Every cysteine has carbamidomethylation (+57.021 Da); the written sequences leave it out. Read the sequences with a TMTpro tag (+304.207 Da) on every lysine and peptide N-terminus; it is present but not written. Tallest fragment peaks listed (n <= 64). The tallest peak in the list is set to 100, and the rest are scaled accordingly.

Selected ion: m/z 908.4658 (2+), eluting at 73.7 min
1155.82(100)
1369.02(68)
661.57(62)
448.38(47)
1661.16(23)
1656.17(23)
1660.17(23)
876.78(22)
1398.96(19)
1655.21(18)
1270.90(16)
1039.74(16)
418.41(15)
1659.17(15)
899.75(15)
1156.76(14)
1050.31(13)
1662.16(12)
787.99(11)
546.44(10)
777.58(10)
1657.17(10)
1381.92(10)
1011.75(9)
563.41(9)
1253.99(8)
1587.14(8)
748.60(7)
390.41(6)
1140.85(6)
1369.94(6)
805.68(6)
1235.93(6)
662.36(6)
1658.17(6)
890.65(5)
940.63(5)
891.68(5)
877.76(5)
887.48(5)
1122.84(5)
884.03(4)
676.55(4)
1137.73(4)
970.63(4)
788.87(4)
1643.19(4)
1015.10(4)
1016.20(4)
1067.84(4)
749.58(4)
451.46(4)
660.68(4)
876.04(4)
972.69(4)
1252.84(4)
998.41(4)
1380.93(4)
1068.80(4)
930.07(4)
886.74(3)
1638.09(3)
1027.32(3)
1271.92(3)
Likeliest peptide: LQDGSAYTIDWSR
Conf.: 99%
Modified residues: only the fixed ones; Chemical formula: C74[13C]7H123N19[15N]2O26; Calculated mass: 1814.9124 Da; Bonds covered: 9 of 12; Source protein: Leukocyte receptor cluster member 8 (LENG8, Q96PV6); Measured neutral mass: 1814.917 Da; Residues whose order the peaks leave open: G4-S5, W11-R13
Peak identities: 1155.82: y10, 1369.02: b10, 661.57: b3, 448.38: y3, 876.78: b6, 1398.96: y12, 1270.90: y11, 1039.74: b7, 418.41: b1, 899.75: prec-H2O++, 1156.76: y10 iso1, 546.44: b2 or y4-NH3, 777.58: y6, 1381.92: y12-NH3, 1011.75: y8, 563.41: y4, 1253.99: b9, 390.41: a1, 1140.85: b8, 1369.94: b10 iso1, 805.68: b5, 1235.93: b9-H2O, 940.63: y7, 877.76: b6 iso1, 1122.84: b8-H2O, 676.55: y5, 1137.73: y10-H2O, 1252.84: y11-H2O, 1380.93: y12-H2O, 1271.92: y11 iso1

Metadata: The sample material stems from Homo sapiens. Proteins were proteolysed with trypsin. Precursor fragmentation: CID. MS2 resolution: low (0.5 m/z tolerance).